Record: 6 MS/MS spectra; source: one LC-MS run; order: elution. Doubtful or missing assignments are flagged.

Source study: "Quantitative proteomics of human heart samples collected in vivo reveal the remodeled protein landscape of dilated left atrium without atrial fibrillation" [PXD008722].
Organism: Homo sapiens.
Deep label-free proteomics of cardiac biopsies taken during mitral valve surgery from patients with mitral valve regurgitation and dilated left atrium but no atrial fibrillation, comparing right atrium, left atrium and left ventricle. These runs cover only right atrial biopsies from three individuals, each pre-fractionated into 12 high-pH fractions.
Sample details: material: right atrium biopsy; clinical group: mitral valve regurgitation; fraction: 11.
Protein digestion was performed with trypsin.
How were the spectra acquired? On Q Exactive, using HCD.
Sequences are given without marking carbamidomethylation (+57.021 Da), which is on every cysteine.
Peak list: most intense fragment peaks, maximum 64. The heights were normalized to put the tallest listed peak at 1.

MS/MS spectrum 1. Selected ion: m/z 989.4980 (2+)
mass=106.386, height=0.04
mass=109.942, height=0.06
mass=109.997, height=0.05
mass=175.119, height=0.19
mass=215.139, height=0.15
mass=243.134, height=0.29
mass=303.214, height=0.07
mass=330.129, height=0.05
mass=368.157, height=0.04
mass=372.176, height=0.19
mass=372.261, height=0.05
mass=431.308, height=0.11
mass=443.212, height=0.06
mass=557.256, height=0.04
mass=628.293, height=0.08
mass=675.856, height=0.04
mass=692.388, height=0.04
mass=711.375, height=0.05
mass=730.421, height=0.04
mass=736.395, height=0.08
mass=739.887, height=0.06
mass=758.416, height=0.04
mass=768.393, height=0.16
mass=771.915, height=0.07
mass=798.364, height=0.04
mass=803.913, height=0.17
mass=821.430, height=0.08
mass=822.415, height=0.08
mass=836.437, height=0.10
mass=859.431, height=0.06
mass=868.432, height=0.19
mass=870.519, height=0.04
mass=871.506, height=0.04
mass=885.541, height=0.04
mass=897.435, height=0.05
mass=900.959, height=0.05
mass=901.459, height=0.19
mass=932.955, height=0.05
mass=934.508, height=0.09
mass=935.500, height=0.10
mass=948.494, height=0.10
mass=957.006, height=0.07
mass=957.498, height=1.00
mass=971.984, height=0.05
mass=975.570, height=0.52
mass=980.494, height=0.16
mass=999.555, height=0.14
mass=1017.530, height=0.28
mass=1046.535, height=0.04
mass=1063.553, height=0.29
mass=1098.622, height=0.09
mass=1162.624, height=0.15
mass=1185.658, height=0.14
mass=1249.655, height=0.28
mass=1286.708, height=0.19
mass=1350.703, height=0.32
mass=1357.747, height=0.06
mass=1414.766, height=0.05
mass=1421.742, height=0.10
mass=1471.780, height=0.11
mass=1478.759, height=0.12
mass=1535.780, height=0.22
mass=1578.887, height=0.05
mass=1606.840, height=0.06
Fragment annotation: y1 (175.12) | a2 (215.14) | b2 (243.13) | y2 (303.21) | int(EEA) (330.13) | b3 (372.18) | y3 (431.31) | b4 (443.21) | b6 (557.26) | b7 (628.29) | y11++ (675.86) | y5 (692.39) | y12++ (711.38) | y14-CH4SO++ (736.40) | y13++ (739.89) | y14++ (768.39) | y15-CH4SO++ (771.92) | b9-H2O (798.36) | y15++ (803.91) | y6 (821.43) | y16-CH4SO++ (836.44) | y16-H2O++ (859.43) | y16++ (868.43) | y7-CH4SO (870.52) | b10-H2O (897.44) | y17-CH4SO++ (900.96) | y17++ (932.96) | y7 (934.51) | precursor-CH4SO++ (957.50) | precursor-H2O++ (980.49) | y8-CH4SO (999.56) | y8-NH3 (1046.54) | y8 (1063.55) | y9-CH4SO (1098.62) | y9 (1162.62) | y10-CH4SO (1185.66) | y10 (1249.66) | y11-CH4SO (1286.71) | y11 (1350.70) | y12-CH4SO (1357.75) | y13-CH4SO (1414.77) | y12 (1421.74) | y14-CH4SO (1471.78) | y13 (1478.76) | y14 (1535.78)
Candidates, best first:
  LEEAGGATSVQ[+0.9840]IEM[+15.9949]NKKR (confidence 0.60)
  LEEAGGATSVQIEM[+15.9949]N[+0.9840]KKR (confidence 0.25)
Precursor neutral mass: 1976.981 Da

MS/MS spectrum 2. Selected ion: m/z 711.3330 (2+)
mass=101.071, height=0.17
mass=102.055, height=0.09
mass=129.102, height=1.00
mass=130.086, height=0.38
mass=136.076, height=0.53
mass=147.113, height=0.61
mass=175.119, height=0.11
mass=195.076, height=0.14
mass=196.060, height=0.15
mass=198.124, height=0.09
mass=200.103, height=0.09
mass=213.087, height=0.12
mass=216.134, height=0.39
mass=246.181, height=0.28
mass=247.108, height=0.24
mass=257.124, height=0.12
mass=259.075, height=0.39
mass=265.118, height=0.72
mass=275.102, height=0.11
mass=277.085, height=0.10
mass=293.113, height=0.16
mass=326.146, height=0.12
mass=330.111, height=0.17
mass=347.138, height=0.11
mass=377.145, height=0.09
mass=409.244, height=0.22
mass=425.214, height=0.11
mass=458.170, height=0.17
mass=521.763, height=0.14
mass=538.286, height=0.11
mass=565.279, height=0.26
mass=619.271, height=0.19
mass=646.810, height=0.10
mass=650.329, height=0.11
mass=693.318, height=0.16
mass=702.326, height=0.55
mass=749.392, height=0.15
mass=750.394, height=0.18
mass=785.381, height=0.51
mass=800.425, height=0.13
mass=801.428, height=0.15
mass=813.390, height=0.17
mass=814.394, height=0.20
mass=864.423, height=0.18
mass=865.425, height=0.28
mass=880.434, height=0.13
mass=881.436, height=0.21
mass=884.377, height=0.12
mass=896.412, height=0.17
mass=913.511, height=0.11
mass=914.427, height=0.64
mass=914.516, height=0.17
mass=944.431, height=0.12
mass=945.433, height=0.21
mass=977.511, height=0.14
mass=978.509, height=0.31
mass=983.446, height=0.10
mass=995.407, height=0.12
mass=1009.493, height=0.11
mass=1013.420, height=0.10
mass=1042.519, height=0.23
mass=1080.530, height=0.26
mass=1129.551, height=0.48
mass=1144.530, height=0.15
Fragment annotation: a1 (102.06) | y1-H2O (129.10) | y1-NH3 (130.09) | immonium Y (136.08) | y1 (147.11) | int(SK-H2O) (198.12) | int(SK) (216.13) | y2 (246.18) | a2 (265.12) | b2-H2O (275.10) | b2 (293.11) | int(EGW[+3.9949]) (377.15) | y3 (409.24) | y8++ (521.76) | y4 (538.29) | y9++ (565.28) | b5-H2O (619.27) | y10++ (646.81) | precursor-H2O++ (702.33) | y6 (785.38) | b7 (884.38) | y7-H2O (896.41) | y7 (914.43) | b8-H2O (995.41) | b8 (1013.42) | y8 (1042.52) | y9 (1129.55)
Candidates, best first:
  EYSKEGW[+3.9949]EYVK (confidence 0.90)
Error: +0.3 ppm; Organism: Homo sapiens; Precursor neutral mass: 1420.651 Da

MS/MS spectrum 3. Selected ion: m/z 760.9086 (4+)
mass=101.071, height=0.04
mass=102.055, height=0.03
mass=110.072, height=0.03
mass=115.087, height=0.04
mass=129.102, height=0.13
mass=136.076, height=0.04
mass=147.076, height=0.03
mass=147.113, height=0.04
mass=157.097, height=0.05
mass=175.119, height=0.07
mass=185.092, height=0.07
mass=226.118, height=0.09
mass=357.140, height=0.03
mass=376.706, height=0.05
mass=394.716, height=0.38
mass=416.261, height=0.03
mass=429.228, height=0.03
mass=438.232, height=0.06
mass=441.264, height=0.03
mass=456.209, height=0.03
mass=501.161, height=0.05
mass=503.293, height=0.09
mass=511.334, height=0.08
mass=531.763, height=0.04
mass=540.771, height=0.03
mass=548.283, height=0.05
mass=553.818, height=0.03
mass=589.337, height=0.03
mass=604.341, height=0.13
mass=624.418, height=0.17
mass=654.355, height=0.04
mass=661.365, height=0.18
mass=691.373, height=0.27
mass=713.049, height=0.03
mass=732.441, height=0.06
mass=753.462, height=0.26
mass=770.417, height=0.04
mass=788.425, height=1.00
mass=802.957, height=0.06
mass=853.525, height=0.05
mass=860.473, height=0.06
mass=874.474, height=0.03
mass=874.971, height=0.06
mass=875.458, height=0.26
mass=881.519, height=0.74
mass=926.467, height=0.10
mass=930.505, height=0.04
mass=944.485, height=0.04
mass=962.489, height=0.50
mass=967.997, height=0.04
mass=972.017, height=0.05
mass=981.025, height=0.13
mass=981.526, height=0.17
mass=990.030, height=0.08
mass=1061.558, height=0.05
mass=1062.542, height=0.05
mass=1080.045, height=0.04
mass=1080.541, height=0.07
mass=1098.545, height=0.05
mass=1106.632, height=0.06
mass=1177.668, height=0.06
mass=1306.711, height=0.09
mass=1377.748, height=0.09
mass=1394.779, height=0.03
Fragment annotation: immonium Q (101.07) | immonium E (102.06) | int(SP-CO) (157.10) | y1 (175.12) | int(SP) (185.09) | int(QP) (226.12) | y7++ (394.72) | y3 (416.26) | y8-H2O++ (429.23) | y8++ (438.23) | b7++ (441.26) | y4 (503.29) | b4 (511.33) | b9++ (553.82) | b10++ (589.34) | y5 (604.34) | b5 (624.42) | y6 (691.37) | b6 (753.46) | y7-H2O (770.42) | y7 (788.43) | b14++ (802.96) | a7 (853.53) | b15++ (860.47) | y8 (875.46) | b7 (881.52) | b17-H2O++ (930.51) | y9-H2O (944.49) | y9 (962.49) | b18-H2O++ (981.03) | b18-NH3++ (981.53) | b18++ (990.03) | y10 (1061.56) | y21++ (1080.05) | y21++ 13C (1080.54) | b9 (1106.63) | b10 (1177.67) | b11 (1306.71) | b12 (1377.75)
Candidates, best first:
  LRQLLEQPQAEAKVN[+0.9840]GTTVSSPSTSLQR as its M+1 isotope (confidence 0.90)
Organism: Homo sapiens; Precursor neutral mass: 3039.605 Da (M+1 peak)

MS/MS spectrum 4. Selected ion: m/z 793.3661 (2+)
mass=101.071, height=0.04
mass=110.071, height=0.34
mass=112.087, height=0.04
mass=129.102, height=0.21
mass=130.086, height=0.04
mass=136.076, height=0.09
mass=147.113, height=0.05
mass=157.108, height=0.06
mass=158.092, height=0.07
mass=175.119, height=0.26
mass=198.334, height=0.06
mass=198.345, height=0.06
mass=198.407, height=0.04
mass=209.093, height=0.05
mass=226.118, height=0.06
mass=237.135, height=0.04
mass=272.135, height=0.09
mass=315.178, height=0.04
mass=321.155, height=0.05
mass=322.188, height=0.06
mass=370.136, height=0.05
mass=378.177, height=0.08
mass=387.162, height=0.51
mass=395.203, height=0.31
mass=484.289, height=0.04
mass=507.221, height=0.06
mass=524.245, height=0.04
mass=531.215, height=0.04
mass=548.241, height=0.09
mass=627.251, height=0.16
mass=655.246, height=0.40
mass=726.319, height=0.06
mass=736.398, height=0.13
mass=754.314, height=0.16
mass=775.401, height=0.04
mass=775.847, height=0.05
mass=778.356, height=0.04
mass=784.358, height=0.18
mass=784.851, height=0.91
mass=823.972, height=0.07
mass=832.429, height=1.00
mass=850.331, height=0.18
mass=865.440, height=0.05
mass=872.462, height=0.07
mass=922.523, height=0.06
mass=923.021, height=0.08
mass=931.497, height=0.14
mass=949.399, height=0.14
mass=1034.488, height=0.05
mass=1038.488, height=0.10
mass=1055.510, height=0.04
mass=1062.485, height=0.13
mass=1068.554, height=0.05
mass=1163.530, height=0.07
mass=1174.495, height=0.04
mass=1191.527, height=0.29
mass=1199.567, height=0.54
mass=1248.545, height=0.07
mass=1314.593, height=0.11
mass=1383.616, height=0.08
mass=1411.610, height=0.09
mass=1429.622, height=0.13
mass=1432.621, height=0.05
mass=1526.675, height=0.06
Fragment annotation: immonium R-NH3 (112.09) | immonium Y (136.08) | y1-H2O (157.11) | y1-NH3 (158.09) | y1 (175.12) | b2 (272.14) | y2-NH3 (321.16) | b3-NH3 (370.14) | y3-NH3 (378.18) | b3 (387.16) | y3 (395.20) | y4-NH3 (507.22) | y4 (524.25) | b5 (531.22) | y6 (736.40) | precursor-H2O++ (784.36) | precursor-NH3++ (784.85) | b7 (850.33) | y7 (865.44) | b8 (949.40) | a9 (1034.49) | y8-NH3 (1038.49) | y8 (1055.51) | b9 (1062.49) | a10 (1163.53) | b10-NH3 (1174.50) | b10 (1191.53) | y10 (1199.57) | b11 (1248.55) | y11 (1314.59) | a12 (1383.62) | b12 (1411.61) | y12 (1429.62)
Candidates, best first:
  RDDGSW[+3.9949]EVIEGYR (confidence 0.90)
Error: +0.5 ppm; Precursor neutral mass: 1584.718 Da

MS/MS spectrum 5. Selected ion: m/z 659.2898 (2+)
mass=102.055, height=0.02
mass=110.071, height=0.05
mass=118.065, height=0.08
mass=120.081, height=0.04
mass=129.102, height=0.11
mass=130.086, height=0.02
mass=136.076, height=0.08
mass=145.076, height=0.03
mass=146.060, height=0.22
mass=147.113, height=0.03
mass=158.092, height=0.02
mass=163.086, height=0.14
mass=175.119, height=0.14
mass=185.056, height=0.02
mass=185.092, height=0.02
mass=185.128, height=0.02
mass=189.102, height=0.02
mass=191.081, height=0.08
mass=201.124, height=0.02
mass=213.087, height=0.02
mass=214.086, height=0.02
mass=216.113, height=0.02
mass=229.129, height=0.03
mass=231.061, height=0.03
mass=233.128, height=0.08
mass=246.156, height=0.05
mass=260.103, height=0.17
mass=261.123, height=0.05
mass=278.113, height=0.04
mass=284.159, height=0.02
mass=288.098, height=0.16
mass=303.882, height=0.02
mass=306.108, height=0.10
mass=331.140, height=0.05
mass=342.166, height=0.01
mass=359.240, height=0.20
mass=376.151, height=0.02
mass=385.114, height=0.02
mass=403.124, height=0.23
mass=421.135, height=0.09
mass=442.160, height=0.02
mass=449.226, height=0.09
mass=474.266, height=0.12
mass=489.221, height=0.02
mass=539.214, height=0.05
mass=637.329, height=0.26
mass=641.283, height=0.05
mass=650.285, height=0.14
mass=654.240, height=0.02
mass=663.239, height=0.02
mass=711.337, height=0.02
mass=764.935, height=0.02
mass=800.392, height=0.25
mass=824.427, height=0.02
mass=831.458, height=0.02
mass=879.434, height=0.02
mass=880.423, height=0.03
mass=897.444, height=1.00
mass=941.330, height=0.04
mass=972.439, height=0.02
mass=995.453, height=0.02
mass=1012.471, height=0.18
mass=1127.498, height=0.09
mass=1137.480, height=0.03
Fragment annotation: immonium Y (136.08) | y1-NH3 (158.09) | a1 (163.09) | y1 (175.12) | int(DP-CO) (185.09) | int(IA) (185.13) | int(DP) (213.09) | y2-NH3 (229.13) | int(DD) (231.06) | int(PY-CO) (233.13) | y2 (246.16) | int(PY) (261.12) | a2 (278.11) | b2-H2O (288.10) | b2 (306.11) | y3 (359.24) | int(DPY) (376.15) | b3-H2O (403.12) | b3 (421.14) | int(YYD) (442.16) | y7++ (449.23) | y4 (474.27) | int(DPYY) (539.21) | y5 (637.33) | precursor-H2O++ (650.29) | b5-H2O (663.24) | y6 (800.39) | y7-H2O (879.43) | y7-NH3 (880.42) | y7 (897.44) | b7-H2O (941.33) | y8-NH3 (995.45) | y8 (1012.47) | y9 (1127.50)
Candidates, best first:
  W[+3.9949]DDPYYDIAR (confidence 0.90)
Error: -1.7 ppm; Organism: Homo sapiens; Precursor neutral mass: 1316.565 Da

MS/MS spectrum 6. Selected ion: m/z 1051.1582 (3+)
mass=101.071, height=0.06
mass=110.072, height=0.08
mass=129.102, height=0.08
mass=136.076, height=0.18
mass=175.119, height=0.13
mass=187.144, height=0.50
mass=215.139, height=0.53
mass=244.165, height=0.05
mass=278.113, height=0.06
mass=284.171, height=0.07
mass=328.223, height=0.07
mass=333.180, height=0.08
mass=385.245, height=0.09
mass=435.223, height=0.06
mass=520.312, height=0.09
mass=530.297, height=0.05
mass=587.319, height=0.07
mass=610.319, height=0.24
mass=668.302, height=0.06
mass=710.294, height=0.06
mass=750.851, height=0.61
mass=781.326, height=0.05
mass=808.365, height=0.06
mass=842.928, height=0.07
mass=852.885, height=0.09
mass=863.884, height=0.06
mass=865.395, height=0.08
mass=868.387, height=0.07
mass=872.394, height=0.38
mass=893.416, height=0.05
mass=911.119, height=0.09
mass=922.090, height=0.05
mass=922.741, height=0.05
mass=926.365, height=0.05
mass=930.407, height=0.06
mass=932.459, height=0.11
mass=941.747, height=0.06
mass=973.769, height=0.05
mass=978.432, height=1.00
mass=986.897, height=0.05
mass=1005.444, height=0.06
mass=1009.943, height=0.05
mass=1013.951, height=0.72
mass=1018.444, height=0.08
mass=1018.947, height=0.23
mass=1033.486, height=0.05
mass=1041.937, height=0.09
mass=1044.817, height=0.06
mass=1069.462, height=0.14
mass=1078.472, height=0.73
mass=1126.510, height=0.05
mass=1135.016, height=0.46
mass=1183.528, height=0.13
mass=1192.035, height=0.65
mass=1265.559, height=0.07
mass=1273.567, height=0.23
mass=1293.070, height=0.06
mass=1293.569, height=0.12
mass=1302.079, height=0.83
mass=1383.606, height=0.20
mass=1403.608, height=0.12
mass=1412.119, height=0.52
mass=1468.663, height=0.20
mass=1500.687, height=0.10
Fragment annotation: immonium Q (101.07) | immonium H (110.07) | immonium Y (136.08) | y1 (175.12) | a2 (187.14) | b2 (215.14) | int(YN) (278.11) | b3 (328.22) | b4 (385.25) | b5-H2O (530.30) | b6-H2O (587.32) | y14++ (750.85) | y15++ (808.37) | y16-NH3++ (863.88) | y16++ (872.39) | y26+++ (941.75) | y18++ (978.43) | y19-NH3++ (1005.44) | y19++ (1013.95) | precursor-H2O+++ (1044.82) | y20-H2O++ (1069.46) | y20++ (1078.47) | y21-NH3++ (1126.51) | y21++ (1135.02) | y22-NH3++ (1183.53) | y22++ (1192.04) | y23++ (1273.57) | y24-H2O++ (1293.07) | y24-NH3++ (1293.57) | y24++ (1302.08) | y25++ (1383.61) | y26-NH3++ (1403.61) | y26++ (1412.12) | y27++ (1468.66) | y14 (1500.69)
Candidates, best first:
  TLLGYGYNLEAPDQDHAARAEVCSGTGER as its M+1 isotope (confidence 0.99)
Organism: Homo sapiens; Precursor neutral mass: 3150.453 Da (M+1 peak)